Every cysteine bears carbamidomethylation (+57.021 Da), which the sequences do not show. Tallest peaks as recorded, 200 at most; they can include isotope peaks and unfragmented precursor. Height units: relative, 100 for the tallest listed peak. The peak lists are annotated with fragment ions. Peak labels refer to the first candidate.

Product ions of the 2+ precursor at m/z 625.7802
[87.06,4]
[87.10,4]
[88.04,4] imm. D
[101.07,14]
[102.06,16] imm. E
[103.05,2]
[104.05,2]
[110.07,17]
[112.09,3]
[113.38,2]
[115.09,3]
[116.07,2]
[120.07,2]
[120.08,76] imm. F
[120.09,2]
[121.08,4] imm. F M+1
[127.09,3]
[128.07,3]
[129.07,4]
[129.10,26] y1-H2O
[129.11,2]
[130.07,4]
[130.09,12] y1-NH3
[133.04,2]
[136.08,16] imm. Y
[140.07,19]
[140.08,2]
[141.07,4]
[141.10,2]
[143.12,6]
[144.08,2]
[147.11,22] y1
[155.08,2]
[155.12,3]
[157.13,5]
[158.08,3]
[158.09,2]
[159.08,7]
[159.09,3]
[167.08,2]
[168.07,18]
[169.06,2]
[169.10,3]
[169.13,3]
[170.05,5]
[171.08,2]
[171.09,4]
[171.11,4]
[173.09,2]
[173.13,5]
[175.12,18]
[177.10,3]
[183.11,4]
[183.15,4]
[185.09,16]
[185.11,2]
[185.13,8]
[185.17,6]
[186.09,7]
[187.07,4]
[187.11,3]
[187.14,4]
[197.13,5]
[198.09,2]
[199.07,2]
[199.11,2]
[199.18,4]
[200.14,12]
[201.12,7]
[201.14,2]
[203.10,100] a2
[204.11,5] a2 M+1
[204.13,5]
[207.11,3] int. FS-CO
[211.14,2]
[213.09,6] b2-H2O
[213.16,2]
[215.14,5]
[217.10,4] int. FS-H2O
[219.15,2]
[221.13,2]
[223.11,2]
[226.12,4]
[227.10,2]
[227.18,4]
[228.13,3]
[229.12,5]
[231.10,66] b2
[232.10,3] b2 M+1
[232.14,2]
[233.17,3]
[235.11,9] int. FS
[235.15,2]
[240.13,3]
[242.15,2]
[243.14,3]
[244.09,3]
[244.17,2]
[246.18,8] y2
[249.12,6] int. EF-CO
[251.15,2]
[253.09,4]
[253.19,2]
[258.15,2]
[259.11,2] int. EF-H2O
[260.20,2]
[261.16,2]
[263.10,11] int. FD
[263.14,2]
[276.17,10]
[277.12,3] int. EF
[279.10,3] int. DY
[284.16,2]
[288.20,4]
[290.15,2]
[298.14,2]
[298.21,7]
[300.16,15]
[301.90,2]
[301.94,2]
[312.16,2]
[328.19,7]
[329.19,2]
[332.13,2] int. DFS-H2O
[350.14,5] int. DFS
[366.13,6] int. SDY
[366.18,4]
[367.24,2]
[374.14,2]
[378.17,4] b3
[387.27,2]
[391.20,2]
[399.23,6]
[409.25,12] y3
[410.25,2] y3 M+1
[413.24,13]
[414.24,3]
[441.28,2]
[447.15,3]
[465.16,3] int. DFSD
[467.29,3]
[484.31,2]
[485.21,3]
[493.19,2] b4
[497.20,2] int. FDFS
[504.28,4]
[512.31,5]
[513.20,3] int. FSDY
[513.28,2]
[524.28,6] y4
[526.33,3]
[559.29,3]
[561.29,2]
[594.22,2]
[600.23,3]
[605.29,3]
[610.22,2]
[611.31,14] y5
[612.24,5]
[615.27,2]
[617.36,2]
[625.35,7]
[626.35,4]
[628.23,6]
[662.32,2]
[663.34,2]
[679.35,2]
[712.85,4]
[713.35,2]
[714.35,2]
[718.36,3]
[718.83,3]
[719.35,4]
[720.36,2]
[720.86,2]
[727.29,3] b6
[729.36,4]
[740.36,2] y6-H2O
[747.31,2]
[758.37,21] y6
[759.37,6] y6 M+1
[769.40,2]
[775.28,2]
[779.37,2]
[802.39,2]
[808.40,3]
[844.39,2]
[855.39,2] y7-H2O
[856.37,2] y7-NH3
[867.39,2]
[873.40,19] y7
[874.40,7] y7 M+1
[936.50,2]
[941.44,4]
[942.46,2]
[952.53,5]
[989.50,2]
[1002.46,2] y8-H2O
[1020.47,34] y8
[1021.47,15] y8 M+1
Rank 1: TEFDFSDYVK [almost certain]
Calculated monoisotopic mass: 1249.5503 Da | Precursor mass error: -3.5 ppm | Intensity explained: 50% | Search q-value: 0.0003 | From protein: Integrin alpha-L (ITGAL, P20701) | Protein positions: 204-213 | Neutral mass: 1249.546 Da | Stretches of unproven order: T1-E2

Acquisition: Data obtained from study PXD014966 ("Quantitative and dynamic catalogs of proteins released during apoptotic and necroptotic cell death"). Sample from Homo sapiens. Experimental condition: time: 7 h; method: label-free. The protease here was trypsin. Dissociation method: HCD.